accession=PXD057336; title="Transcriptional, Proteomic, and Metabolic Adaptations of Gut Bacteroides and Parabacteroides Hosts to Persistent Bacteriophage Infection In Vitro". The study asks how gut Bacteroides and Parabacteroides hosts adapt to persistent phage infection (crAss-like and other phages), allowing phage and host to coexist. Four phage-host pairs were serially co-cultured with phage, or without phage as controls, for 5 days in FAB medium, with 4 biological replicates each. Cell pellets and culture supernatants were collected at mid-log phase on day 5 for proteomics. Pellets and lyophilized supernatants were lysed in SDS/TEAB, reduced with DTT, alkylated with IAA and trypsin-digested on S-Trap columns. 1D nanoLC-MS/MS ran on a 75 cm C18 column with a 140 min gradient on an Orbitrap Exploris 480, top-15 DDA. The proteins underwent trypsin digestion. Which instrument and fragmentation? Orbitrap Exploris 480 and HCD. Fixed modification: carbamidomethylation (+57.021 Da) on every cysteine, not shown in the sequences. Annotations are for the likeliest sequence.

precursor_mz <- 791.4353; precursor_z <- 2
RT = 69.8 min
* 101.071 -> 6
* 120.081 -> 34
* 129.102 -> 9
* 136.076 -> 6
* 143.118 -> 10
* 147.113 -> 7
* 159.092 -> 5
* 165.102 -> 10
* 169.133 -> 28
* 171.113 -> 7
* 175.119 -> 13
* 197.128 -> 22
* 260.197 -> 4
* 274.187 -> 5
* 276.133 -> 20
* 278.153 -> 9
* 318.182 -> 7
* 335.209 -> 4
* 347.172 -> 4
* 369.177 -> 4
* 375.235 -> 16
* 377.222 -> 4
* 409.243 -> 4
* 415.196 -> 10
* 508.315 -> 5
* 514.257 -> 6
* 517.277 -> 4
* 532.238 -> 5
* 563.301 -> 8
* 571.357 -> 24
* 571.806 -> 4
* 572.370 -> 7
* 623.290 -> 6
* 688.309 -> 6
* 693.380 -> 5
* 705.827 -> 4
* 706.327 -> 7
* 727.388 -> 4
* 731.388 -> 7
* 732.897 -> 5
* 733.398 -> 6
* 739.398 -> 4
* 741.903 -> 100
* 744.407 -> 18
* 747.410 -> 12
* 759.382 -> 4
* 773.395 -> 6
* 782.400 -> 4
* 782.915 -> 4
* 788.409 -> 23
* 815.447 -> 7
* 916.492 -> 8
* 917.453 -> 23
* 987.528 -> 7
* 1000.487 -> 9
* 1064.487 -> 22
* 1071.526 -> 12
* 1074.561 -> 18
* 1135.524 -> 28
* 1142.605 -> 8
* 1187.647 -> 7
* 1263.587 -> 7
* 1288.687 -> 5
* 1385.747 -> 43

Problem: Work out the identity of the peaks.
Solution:
147.113,y_1
278.153,y_2
744.407,y_6
815.447,y_7
916.492,y_8
987.528,y_9
1074.561,y_10
1187.647,y_11
1288.687,y_12
1385.747,y_13
693.380,y_13^2
741.903,y_14^2
197.128,b_2
508.315,b_5
129.102,y_1-H2O
727.388,y_6-NH3
732.897,y_14-H2O^2
377.222,b_4-H2O
169.133,a_2
409.243,int PPTL
101.071,imm Q
733.398,y_14-H2O^2 isotope

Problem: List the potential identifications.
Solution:
#1 VPPTLSATAPLQQMK	99%
Looks chimeric with: GIFQAM[Oxidation]EGCPVTVR [z=2] - b_2 171.113, y_1 175.119, y_2 274.187, b_3 318.182, y_3 375.235, b_5 517.277, y_5 571.357, y_6 731.388, y_7 788.409, y_8 917.453, y_9 1064.487, y_10 1135.524, y_11 1263.587